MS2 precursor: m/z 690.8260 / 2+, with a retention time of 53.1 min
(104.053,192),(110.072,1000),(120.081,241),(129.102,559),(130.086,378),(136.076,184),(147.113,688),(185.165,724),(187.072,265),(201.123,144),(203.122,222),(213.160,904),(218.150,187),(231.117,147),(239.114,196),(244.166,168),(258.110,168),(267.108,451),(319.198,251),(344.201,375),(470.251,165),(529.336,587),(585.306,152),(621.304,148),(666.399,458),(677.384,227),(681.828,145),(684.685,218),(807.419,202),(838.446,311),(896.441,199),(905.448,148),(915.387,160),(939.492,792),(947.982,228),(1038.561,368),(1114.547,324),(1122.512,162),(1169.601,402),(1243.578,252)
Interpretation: HEEEAFTAFTAK [near certain]
Mods: none
Monoisotopic mass: 1379.6357 Da
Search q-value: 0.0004
Protein match: Small ribosomal subunit protein mS34 (Mrps34, Q9JIK9)
Location: 145-156
Species: Mus musculus
Precursor neutral mass: 1379.637 Da
Ions assigned: {"110.07": "Imm-H", "120.08": "Imm-F", "129.10": "y1-H2O", "130.09": "y1-NH3", "147.11": "y1", "201.12": "y2-NH3", "218.15": "y2", "239.11": "a2", "267.11": "b2", "319.20": "y3", "681.83": "parent-H2O 2+", "838.45": "y8-H2O", "915.39": "b8", "1114.55": "y10", "1243.58": "y11"}

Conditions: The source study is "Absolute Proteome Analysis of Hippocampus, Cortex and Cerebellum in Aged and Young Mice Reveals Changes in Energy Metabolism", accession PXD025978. Sample origin: Mus musculus. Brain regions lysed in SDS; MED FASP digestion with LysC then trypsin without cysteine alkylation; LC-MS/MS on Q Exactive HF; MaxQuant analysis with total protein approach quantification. The sample: strain: C57BL/10J; extract: SDS lysate, MED FASP LysC and trypsin digest. For digestion, trypsin was used. Instrument and fragmentation method: Q Exactive HF, HCD.